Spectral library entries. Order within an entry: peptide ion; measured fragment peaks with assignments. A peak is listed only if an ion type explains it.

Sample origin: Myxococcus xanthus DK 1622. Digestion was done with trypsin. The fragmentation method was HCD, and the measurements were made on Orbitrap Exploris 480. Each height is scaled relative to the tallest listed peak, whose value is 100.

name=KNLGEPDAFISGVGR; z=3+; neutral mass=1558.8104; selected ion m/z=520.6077
mass | INTENSITY [%] | assignment
--- | --- | ---
475.263 | 100.0 | y5
972.478 | 34.1 | b9
588.347 | 32.7 | y6
825.411 | 31.9 | b8
388.231 | 27.4 | y4
514.300 | 14.4 | a5
754.375 | 13.7 | b7
542.293 | 13.1 | b5
735.418 | 7.4 | y7
954.471 | 3.8 | b9-H2O
331.209 | 3.6 | y3
570.334 | 3.5 | y6-H2O
413.208 | 3.2 | b8²⁺
//
Match confidence: high, 90%

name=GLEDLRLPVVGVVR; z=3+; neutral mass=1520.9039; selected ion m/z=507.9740
mass | INTENSITY [%] | assignment
--- | --- | ---
676.407 | 100.0 | y12²⁺
554.371 | 69.9 | y10²⁺
611.886 | 47.5 | y11²⁺
529.346 | 41.5 | y5
430.276 | 34.0 | y4
993.583 | 11.3 | b9
667.407 | 10.9 | y12-H2O²⁺
797.448 | 10.6 | b7
447.758 | 9.9 | b8²⁺
725.468 | 9.3 | y7
497.831 | 6.6 | y9²⁺
684.364 | 6.2 | b6
628.420 | 5.9 | y6
257.162 | 5.9 | y2-NH3
838.543 | 3.9 | y8
274.185 | 3.3 | y2
//
Match confidence: very high, 99%

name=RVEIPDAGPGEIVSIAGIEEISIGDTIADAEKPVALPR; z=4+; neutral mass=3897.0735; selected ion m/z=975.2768
mass | INTENSITY [%] | assignment
--- | --- | ---
1147.621 | 100.0 | y22²⁺
1183.133 | 60.3 | y23²⁺
561.284 | 51.3 | b11²⁺
1121.563 | 44.1 | b11
1062.570 | 43.1 | y20²⁺
876.979 | 40.9 | y17²⁺
498.305 | 34.7 | b4
701.871 | 34.7 | b14-H2O²⁺
1283.193 | 34.5 | y25²⁺
758.410 | 31.4 | b15-H2O²⁺
803.437 | 30.3 | b16²⁺ M+1
618.329 | 26.4 | b12²⁺ M+1
710.877 | 26.2 | b14²⁺
776.919 | 25.9 | y15²⁺
998.546 | 25.1 | y19²⁺ M+1
838.434 | 24.1 | b8
933.522 | 23.5 | y18²⁺
1552.818 | 23.2 | y15
617.821 | 22.8 | b12²⁺
831.454 | 22.4 | b17²⁺
833.462 | 21.9 | y16²⁺
652.421 | 21.1 | y6
802.936 | 19.1 | b16²⁺
781.424 | 18.1 | b7
1119.103 | 17.5 | y21²⁺
998.044 | 17.3 | y19²⁺
1402.728 | 16.8 | b14-H2O
1332.731 | 16.4 | y26²⁺
667.363 | 16.1 | b13²⁺
1166.649 | 15.4 | y11
1239.672 | 14.3 | y24²⁺
980.593 | 14.0 | y9
1234.646 | 13.7 | b12
710.379 | 13.6 | b6
1403.712 | 13.1 | b14-NH3
1752.957 | 12.8 | y17
767.925 | 12.2 | y15-H2O²⁺
284.123 | 11.7 | int PDA
888.003 | 10.4 | b18²⁺
767.415 | 10.1 | b15²⁺
272.171 | 8.2 | y2
1095.622 | 7.8 | y10
//
Match confidence: very high, 99%

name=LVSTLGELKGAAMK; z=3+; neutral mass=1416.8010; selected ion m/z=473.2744
mass | INTENSITY [%] | assignment
--- | --- | ---
603.332 | 100.0 | y12²⁺
904.493 | 46.8 | y9
509.292 | 33.5 | y10²⁺
652.861 | 27.7 | y13²⁺
452.751 | 18.8 | y9²⁺
477.248 | 18.7 | y5
559.820 | 17.6 | y11²⁺
605.342 | 14.6 | y6
1017.580 | 13.8 | y10
594.329 | 12.3 | y12-H2O²⁺
718.424 | 11.3 | y7
278.154 | 6.8 | y2
//
Match confidence: very high, 99%